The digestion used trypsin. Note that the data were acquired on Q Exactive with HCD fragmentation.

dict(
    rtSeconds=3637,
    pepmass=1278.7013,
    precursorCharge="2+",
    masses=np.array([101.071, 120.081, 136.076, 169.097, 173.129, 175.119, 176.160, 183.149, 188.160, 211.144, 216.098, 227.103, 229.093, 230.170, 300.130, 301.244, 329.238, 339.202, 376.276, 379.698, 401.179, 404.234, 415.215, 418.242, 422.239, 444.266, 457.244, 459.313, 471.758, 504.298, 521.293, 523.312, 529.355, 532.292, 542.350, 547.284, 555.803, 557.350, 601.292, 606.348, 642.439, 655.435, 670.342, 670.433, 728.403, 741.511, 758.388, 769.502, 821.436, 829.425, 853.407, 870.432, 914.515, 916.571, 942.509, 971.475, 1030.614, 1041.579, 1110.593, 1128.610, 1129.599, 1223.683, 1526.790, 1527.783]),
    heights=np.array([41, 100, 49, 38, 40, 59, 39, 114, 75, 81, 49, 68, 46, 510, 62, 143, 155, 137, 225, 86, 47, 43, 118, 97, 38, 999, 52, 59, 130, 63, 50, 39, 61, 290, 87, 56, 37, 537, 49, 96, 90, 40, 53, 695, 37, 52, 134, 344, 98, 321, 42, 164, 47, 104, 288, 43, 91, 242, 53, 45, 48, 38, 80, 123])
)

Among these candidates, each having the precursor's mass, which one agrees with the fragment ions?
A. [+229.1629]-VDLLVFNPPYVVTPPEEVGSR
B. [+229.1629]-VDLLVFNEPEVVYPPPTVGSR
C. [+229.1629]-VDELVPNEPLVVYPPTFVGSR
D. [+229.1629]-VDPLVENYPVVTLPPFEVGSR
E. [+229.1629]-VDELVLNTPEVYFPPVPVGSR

A - [+229.1629]-VDLLVFNPPYVVTPPEEVGSR. Matches (b and y ions) = 13 for A, 10 for B, 4 for C, 5 for D and 4 for E.

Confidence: secure
Labelled peaks: 444.266: b2+, 670.433: b4+, 557.350: b3+, 230.170: cleaved tag, 769.502: b5+, 870.432: y8+, 329.238: b1+, 301.244: a1+, 1527.783: y14+ 13C, 916.571: b6+, 120.081: imm F, 418.242: y4+, 1030.614: b7+, 642.439: a4+, 1526.790: y14+, 227.103: int PE, 529.355: a3+, 175.119: y1+, 547.284: y5+, 741.511: a5+, 457.244: int PPYV, 136.076: imm Y, 971.475: y9+, 853.407: y8-NH3+